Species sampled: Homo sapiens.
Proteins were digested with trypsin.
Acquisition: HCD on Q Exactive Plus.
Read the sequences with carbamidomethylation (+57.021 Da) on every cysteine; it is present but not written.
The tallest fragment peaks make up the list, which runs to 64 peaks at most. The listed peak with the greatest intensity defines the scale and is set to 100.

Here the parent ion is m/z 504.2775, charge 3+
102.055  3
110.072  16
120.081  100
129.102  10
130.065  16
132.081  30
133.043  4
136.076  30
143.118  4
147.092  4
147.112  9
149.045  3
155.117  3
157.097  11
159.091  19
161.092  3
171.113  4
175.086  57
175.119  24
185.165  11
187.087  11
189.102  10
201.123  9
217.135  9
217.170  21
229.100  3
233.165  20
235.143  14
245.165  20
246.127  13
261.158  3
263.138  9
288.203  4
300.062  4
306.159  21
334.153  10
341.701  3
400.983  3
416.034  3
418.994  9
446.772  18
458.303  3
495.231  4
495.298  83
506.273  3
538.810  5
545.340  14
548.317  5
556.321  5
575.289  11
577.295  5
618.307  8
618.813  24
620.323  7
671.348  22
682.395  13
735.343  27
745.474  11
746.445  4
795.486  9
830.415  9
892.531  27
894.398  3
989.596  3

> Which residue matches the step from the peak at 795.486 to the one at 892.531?
Between the peaks lies a gap of 97.045, matching proline (P), for which the residue mass is 97.053.

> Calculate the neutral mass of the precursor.
1509.811 Da. Working: subtract the proton mass 1.00728 from the m/z, then multiply by 3.

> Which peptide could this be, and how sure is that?
FWTSPPLHSLGLR (prob. 99%)

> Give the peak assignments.
y1 at 175.119, y2 at 288.203, y4 at 458.303, y5 at 545.340, y6 at 682.395, y6^2 at 341.701, y7 at 795.486, y8 at 892.531, y8^2 at 446.772, y9 at 989.596, y9^2 at 495.298, y10^2 at 538.810, b2 at 334.153, a2 at 306.159, int LG-CO at 143.118, int LG at 171.113, int SL at 201.123, int PLHSL at 548.317, imm(H) at 110.072, imm(F) at 120.081, imm(W) at 159.091

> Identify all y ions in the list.
y1, y2, y4, y5, y6, y7, y8, y9 and y10.

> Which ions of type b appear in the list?
b2.